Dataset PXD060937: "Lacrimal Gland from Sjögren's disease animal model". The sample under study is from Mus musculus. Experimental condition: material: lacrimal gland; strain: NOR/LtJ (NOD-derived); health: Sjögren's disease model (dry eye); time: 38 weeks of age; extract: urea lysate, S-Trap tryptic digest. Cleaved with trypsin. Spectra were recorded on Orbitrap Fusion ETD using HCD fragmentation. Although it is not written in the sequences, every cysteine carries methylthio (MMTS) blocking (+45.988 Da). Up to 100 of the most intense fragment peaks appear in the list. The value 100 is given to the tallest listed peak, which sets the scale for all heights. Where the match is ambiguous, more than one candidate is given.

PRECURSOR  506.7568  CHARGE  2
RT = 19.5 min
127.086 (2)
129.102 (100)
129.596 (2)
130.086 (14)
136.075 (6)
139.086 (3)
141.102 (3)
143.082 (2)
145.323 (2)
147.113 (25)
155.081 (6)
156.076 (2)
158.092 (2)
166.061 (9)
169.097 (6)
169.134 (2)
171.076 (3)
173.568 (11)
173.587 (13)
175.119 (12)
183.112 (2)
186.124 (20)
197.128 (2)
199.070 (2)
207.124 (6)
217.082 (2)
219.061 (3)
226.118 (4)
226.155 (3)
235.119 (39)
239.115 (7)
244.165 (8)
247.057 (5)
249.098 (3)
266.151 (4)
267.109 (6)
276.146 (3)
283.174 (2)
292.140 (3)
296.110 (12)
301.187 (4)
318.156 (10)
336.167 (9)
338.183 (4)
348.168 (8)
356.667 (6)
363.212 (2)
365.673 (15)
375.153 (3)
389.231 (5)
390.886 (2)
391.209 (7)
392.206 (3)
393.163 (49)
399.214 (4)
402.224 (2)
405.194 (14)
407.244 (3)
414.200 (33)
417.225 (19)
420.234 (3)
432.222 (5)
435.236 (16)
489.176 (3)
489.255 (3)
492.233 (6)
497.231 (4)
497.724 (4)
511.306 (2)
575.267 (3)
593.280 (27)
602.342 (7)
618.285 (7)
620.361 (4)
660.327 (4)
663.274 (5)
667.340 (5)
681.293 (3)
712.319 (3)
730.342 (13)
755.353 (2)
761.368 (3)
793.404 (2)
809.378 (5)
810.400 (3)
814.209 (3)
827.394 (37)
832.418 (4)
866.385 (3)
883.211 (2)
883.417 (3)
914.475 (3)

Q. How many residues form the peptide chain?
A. Number of residues: 9.

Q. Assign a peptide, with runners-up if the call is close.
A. {"GKPHTVPCK": 0.99}

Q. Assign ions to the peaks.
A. 129.10 y1-H2O; 130.09 y1-NH3; 147.11 y1; 169.10 b2-NH3; 169.13 int(VP-CO); 186.12 b2; 197.13 int(VP); 207.12 int(PH-CO); 219.06 int(PC-CO); 226.16 int(KP); 235.12 int(PH); 239.12 int(HT); 247.06 int(PC); 266.15 b3-NH3; 283.17 b3; 296.11 y2; 318.16 int(PHT-H2O); 336.17 int(PHT); 338.18 int(HTV); 356.67 y6-H2O^2; 363.21 int(KPH); 365.67 y6^2; 375.15 y3-H2O; 393.16 y3; 402.22 b4-H2O; 405.19 y7-H2O^2; 414.20 y7^2; 420.23 b4; 435.24 int(PHTV); 492.23 y4; 575.27 y5-H2O; 593.28 y5; 602.34 b6-H2O; 620.36 b6; 712.32 y6-H2O; 730.34 y6; 809.38 y7-H2O; 827.39 y7

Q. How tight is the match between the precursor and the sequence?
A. Error -0.3 ppm vs. calculated m/z 506.7570.